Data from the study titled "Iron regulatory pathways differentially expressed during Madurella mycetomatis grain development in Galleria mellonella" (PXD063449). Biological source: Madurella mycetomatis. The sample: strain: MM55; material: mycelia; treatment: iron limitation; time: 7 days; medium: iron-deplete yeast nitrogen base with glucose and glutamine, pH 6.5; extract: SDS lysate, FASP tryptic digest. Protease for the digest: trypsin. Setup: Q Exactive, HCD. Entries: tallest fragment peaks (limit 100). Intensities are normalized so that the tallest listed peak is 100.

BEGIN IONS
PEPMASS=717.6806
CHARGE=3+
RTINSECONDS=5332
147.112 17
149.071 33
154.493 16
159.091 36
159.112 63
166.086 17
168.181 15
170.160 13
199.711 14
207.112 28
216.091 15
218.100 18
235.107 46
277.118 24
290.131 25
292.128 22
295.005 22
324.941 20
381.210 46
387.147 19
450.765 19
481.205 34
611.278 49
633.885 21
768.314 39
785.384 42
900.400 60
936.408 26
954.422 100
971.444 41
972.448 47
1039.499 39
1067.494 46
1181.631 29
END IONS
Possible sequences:
* SVGTEHIDDIIADFEQSFK: good
Chemical formula: C95H143N23O34; Monoisotopic mass: 2150.0168 Da; Mass error: +1.5 ppm; Source protein: O-acetylhomoserine aminocarboxypropyltransferase (MMYC01_201419, A0A175WE62); Location: 409-427; Taxon: Madurella mycetomatis; Measured neutral mass: 2150.020 Da; Peptide ends: one end was not made by the enzyme; Residues whose order the peaks leave open: S1-H6, I7-D9, F14-Q16, S17-F18
Explained peaks:
147.112  y1
159.112  a2
207.112  int SF-CO
235.107  int SF
277.118  int FE
381.210  y3
481.205  int HIDD
611.278  b6
785.384  y6
900.400  y7
936.408  b9-H2O
954.422  b9
971.444  y8
972.448  y8+i
1039.499  a10
1067.494  b10